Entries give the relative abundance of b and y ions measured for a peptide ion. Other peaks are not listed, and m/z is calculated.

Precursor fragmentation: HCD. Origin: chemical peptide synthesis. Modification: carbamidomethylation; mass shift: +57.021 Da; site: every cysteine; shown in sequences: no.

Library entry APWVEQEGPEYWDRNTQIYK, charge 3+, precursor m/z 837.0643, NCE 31
147.113=404 = y1
169.097=575 = b2
310.176=989 = y2
355.176=949 = b3
423.260=141 = y3
454.245=242 = b4
551.319=50 = y4
583.287=81 = b5
693.844=81 = y10++
806.891=212 = y12++
835.402=848 = y13++
840.389=71 = b7
899.923=383 = y14++
922.510=212 = y7
963.953=373 = y15++
1028.474=999 = y16++
1078.008=616 = y17++
1171.048=363 = y18++
1219.574=131 = y19++
1223.617=131 = y9

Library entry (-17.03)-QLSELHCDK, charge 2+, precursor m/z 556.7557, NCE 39
147.113=220 = y1
225.123=180 = b2
262.140=170 = y2
280.118=120 = y4++
312.155=270 = b3
336.660=100 = y5++
401.182=20 = y6++
422.170=999 = y3
441.198=80 = b4
444.698=90 = y7++
501.240=10 = y8++
554.282=10 = b5
559.229=669 = y4
672.313=260 = y5
691.341=40 = b6
801.356=60 = y6
888.388=110 = y7
966.399=20 = b8

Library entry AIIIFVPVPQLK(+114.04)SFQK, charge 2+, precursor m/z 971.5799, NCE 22
147.113=20 = y1
185.128=20 = b2
298.213=100 = b3
411.297=110 = b4
509.272=20 = y4
558.365=230 = b5
643.367=60 = y10++
657.433=390 = b6
692.901=40 = y11++
766.435=30 = y12++
822.977=60 = y13++
853.555=30 = b8
879.519=50 = y14++
1089.605=130 = y8
1188.674=50 = y9
1285.726=999 = y10
1384.795=110 = y11
1531.863=60 = y12

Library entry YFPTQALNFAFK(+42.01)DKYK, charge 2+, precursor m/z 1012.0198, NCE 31
310.176=140 = y2
311.139=170 = b2
438.271=160 = y3
553.298=140 = y4
723.404=190 = y5
808.428=90 = y13++
856.954=999 = y14++
870.472=190 = y6
930.488=180 = y15++
941.509=260 = y7
1088.578=230 = y8
1202.620=500 = y9
1315.704=460 = y10
1386.742=300 = y11
1514.800=150 = y12
1615.848=50 = y13
1712.901=210 = y14